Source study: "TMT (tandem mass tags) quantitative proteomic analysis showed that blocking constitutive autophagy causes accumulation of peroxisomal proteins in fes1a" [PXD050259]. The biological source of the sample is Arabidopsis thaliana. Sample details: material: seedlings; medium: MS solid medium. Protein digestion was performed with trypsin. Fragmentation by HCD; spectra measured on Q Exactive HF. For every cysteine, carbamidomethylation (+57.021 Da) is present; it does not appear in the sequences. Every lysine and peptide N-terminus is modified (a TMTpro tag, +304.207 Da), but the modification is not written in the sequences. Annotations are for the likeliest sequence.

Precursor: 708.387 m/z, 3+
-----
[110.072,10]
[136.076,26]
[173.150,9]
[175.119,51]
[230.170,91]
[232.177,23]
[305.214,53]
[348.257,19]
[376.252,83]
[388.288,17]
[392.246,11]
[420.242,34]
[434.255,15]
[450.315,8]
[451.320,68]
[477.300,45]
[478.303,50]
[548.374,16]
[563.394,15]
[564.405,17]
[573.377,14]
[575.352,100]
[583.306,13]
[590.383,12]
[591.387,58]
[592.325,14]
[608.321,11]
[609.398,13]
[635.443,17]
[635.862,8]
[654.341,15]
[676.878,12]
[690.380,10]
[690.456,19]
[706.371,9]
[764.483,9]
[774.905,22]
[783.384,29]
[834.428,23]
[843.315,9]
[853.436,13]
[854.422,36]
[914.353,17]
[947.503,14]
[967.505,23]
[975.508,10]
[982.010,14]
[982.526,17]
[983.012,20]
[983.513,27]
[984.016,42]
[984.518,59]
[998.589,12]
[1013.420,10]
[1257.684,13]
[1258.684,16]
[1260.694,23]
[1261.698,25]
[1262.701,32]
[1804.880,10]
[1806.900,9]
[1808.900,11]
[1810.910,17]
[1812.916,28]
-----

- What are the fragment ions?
  575.352 → y5
305.214 → whole tag
175.119 → y1
136.076 → imm(Y)
774.905 → b8^2
853.436 → y7
392.246 → b1
608.321 → b3
690.380 → y6
635.862 → b6^2

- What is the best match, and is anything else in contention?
  SSETEKYDLSSIR [99%]

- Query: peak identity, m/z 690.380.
  m/z 690.380, ion y6, the last 6 residues (DLSSIR), charge 1+.

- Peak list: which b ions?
  b1, b3, b6 and b8.

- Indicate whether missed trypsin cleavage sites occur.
  1 in total, after K6.